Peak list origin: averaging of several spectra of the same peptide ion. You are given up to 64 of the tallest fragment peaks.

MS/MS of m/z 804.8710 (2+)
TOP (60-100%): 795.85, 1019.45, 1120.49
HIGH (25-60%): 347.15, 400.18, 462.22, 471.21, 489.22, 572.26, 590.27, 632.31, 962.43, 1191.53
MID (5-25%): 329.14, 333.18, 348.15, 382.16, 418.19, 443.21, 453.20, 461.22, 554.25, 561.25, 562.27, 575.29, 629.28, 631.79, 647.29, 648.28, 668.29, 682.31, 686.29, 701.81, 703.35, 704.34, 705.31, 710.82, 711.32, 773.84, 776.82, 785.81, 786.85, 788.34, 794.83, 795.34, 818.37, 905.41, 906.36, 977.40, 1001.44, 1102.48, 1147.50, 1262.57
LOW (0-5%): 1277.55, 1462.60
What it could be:
1) STGTAATGGSDAGLEEGK (confidence 99%)
PTMs: none | Cleavages seen: 15 of 17 | Residues the ladder does not order: S1-T2, E16-G17
Assigned peaks: y3 at 333.18 | y4 at 462.22 | y5 at 575.29 | y6 at 632.31 | y7 at 703.35 | y8 at 818.37 | y9 at 905.41 | y9 2+ at 453.20 | y10 at 962.43 | y11 at 1019.45 | y12 at 1120.49 | y13 at 1191.53 | y14 at 1262.57 | y14 2+ at 631.79 | y15 2+ at 682.31 | y16 2+ at 710.82 | b4 at 347.15 | b5 at 418.19 | b6 at 489.22 | b7 at 590.27 | b8 at 647.29 | b11 at 906.36 | b12 at 977.40 | b14 at 1147.50 | b17 at 1462.60 | y11-H2O at 1001.44 | y12-H2O at 1102.48 | y16-H2O 2+ at 701.81 | b4-H2O at 329.14 | b5-H2O at 400.18 | b6-H2O at 471.21 | b7-H2O at 572.26 | b8-H2O at 629.28 | b9-H2O at 686.29 | a6 at 461.22 | a7 at 562.27 | precursor-H2O 2+ at 795.85 | b4 M+1 at 348.15 | y7 M+1 at 704.34 | y16 2+ M+1 at 711.32

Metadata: Species of origin: Zea mays. Fragment ions were generated by CID.